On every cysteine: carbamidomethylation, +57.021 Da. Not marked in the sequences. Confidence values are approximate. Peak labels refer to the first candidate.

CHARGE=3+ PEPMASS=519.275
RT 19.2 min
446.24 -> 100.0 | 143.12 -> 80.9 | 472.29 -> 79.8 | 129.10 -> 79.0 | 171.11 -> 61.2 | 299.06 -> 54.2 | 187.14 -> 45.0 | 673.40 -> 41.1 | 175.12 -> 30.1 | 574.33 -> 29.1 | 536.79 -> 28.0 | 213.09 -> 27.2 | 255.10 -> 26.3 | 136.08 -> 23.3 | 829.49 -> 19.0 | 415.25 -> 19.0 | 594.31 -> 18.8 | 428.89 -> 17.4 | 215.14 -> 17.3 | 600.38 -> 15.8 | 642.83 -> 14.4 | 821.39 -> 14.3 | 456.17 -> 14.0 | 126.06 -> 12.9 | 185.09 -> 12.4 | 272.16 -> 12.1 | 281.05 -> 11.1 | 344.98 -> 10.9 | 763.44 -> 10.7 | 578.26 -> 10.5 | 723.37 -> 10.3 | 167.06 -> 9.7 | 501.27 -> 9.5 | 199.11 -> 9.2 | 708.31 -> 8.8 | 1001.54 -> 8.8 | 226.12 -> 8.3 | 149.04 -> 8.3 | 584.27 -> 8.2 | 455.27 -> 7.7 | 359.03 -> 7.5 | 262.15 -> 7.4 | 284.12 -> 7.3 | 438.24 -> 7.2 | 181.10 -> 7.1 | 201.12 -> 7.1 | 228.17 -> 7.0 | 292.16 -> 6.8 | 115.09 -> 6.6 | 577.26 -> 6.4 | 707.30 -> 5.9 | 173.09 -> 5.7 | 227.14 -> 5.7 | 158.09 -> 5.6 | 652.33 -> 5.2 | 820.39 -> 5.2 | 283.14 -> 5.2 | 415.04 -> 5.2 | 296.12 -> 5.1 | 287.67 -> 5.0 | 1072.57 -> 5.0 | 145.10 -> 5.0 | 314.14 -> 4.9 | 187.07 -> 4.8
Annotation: 175.12 y1 +R | 262.15 y2 +S | 446.24 y4 +PS | 574.33 y5 +K | 287.67 y5^2 | 673.40 y6 +V | 829.49 y8 +GV | 415.25 y8^2 | 1001.54 y10 +GD | 501.27 y10^2 | 1072.57 y11 +A | 536.79 y11^2 | 594.31 y12^2 +D | 642.83 y13^2 +P | 428.89 y13^3 | 171.11 b2 +AV | 272.16 b3 +T | 158.09 y1-17 | 143.12 a2 | 181.10 internal TP-18 | 185.09 internal PS | 187.07 internal DA | 199.11 internal TP | 201.12 internal VT | 213.09 internal PD | 228.17 internal VK | 284.12 internal PDA | 296.12 internal TPD-18 | 314.14 internal TPD | 456.17 internal PDAGD
Proposed peptide: AVTPDAGDGVVKPSSR
Certainty: 99%
Competing matches: none in contention
Mods: none | Formula: C65H110N20O24 | Matched intensity: 53% | Backbone bonds with an ion: 11 of 15 | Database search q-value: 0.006 | Species: Homo sapiens | Precursor neutral mass: 1554.803 Da | Order not fixed by the main ion series: A1-V2, G7-D8, G9-V10, P13-S14

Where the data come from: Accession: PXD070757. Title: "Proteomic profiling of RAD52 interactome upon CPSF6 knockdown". Sample from Homo sapiens. Conditions of this sample: strain: HEK293T; material: cells; treatment: RAD52-FLAG bait; extract: anti-FLAG immunoprecipitation. Digestion enzyme: trypsin. For these measurements the instrument was Q Exactive and fragmentation was done by HCD.